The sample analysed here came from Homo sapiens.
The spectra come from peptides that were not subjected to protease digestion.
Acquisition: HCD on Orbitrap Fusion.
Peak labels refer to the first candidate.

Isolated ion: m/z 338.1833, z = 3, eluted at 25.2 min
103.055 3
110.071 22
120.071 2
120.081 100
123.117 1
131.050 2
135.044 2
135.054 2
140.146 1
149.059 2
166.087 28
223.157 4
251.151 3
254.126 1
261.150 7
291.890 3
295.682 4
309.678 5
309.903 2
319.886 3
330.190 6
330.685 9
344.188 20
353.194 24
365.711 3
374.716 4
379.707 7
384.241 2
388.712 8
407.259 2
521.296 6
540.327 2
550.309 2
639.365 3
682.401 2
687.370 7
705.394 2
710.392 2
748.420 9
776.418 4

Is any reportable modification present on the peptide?
The answer is no.

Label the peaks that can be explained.
120.081 F immonium
166.087 y1+
353.194 b6++
110.071 H immonium
344.188 b6-H2O++
748.420 a7+
388.712 b7++
379.707 b7-H2O++
261.150 b4++
687.370 b6-H2O+
521.296 b4+
309.678 b5++
776.418 b7+
223.157 a2+
251.151 b2+

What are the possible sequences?
HLRNPSAAF - 99%

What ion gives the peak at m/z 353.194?
m/z 353.194 corresponds to b6++, i.e. the first 6 residues (HLRNPS), charge 2+.

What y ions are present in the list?
y1.

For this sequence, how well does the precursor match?
Using the theoretical m/z of 338.1823, one obtains an error of +3.0 ppm.